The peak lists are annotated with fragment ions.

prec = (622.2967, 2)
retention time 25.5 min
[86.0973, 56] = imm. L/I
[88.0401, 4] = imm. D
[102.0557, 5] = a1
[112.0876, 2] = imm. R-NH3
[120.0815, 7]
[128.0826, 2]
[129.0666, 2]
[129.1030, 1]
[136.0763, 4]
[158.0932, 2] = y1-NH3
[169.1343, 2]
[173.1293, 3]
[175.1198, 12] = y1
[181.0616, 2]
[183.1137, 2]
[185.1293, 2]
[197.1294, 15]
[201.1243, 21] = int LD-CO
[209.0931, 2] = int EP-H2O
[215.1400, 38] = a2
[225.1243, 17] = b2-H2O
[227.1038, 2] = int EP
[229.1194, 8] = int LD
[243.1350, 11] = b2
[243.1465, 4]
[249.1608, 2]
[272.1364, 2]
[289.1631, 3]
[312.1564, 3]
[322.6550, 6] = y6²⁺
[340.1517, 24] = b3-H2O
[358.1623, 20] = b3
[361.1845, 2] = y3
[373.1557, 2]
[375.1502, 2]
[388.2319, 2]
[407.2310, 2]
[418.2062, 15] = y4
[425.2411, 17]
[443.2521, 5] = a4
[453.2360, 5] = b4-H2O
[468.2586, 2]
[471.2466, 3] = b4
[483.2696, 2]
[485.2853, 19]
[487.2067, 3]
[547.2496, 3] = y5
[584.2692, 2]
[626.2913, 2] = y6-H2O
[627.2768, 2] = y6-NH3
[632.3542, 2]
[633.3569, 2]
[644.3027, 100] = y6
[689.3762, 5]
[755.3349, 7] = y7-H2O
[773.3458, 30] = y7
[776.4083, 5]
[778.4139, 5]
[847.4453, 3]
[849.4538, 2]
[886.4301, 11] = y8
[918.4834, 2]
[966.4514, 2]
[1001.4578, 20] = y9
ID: ELDIEPEGGER
P(correct): 99%
PTMs: none; Mass error: +4.9 ppm; Matched intensity: 77%; Backbone bonds with an ion: 8 of 10; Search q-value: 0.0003; Protein match: UV-stimulated scaffold protein A (UVSSA, Q2YD98); Residues: 380-390

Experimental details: Derived from Homo sapiens. Sample details: strain: U2OS Flp-In/T-REx; material: cells, chromatin-enriched fraction; treatment: UV-C irradiation; dose: 20 J/m2; time: 1 h after UV; medium: DMEM with 10% fetal bovine serum. The proteins had been digested by trypsin. Fragmentation was carried out by HCD, with Q Exactive as the instrument.